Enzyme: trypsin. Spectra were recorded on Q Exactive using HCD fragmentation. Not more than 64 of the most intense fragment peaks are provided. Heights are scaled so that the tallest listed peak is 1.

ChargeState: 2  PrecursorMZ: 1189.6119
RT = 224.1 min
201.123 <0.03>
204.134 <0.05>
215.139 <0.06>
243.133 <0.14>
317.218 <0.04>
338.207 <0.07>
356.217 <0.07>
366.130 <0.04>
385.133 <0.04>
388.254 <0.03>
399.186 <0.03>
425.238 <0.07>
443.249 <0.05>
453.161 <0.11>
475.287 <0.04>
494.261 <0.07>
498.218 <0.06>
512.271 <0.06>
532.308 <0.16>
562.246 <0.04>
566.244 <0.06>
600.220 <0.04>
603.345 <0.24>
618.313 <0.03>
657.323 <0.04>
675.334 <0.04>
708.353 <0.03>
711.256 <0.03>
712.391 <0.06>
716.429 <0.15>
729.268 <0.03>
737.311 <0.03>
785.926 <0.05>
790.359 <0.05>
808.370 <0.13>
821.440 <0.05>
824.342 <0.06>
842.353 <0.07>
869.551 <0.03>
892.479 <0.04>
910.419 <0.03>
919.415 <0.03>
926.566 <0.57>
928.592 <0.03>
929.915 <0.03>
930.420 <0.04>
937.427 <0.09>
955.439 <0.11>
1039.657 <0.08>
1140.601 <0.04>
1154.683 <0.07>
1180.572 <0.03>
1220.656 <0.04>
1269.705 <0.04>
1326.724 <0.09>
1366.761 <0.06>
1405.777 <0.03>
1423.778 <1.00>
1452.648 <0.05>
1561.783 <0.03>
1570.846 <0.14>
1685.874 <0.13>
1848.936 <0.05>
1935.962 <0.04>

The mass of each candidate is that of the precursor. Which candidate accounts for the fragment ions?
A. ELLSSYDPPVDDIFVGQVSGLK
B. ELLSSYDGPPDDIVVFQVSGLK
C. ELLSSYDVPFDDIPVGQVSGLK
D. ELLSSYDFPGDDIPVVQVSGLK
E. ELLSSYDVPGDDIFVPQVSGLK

D, ELLSSYDFPGDDIPVVQVSGLK. The b and y ions that match come to 10 for A, 10 for B, 10 for C, 19 for D and 10 for E.

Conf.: highly likely, 95%
Matched peaks:
* 317.218 = y(3)
* 926.566 = y(9)
* 1039.657 = y(10)
* 1154.683 = y(11)
* 1269.705 = y(12)
* 1326.724 = y(13)
* 1423.778 = y(14)
* 712.391 = y(14)++
* 1570.846 = y(15)
* 785.926 = y(15)++
* 1685.874 = y(16)
* 1848.936 = y(17)
* 1935.962 = y(18)
* 243.133 = b(2)
* 356.217 = b(3)
* 443.249 = b(4)
* 808.370 = b(7)
* 955.439 = b(8)
* 1452.648 = b(13)
* 1405.777 = y(14)-H2O
* 338.207 = b(3)-H2O
* 425.238 = b(4)-H2O
* 512.271 = b(5)-H2O
* 675.334 = b(6)-H2O
* 790.359 = b(7)-H2O
* 937.427 = b(8)-H2O
* 215.139 = a(2)
* 201.123 = int LS
* 366.130 = int SYD
* 385.133 = int PGDD
* 453.161 = int SSYD
* 498.218 = int PGDDI